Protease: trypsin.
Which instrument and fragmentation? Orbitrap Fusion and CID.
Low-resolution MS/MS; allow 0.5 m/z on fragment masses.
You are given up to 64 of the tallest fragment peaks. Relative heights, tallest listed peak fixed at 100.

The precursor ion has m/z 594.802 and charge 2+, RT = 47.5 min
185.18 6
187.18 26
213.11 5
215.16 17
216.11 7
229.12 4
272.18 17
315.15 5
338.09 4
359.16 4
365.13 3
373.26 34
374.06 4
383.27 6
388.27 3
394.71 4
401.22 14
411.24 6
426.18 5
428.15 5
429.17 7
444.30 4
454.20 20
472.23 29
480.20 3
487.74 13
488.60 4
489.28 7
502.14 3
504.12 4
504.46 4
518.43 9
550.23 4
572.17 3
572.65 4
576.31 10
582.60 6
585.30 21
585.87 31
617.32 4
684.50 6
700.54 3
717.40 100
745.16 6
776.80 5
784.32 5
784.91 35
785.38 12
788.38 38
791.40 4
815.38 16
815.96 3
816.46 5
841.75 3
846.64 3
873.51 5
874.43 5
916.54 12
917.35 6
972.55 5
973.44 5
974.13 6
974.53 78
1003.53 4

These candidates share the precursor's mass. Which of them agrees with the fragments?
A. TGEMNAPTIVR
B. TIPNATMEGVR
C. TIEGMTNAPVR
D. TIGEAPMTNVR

TIGEAPMTNVR, choice D.

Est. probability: 99%
Annotated peaks: y(3) +NVR = 388.27, y(4) +T = 489.28, y(6) +PM = 717.40, y(6)++ = 359.16, y(7) +A = 788.38, y(7)++ = 394.71, y(9) +GE = 974.53, y(9)++ = 487.74, b(2) +TI = 215.16, b(3) +G = 272.18, b(4) +E = 401.22, b(5) +A = 472.23, b(4)-H2O = 383.27, b(5)-H2O = 454.20, a(2) = 187.18, a(4) = 373.26, a(5) = 444.30, precursor-H2O++ = 585.87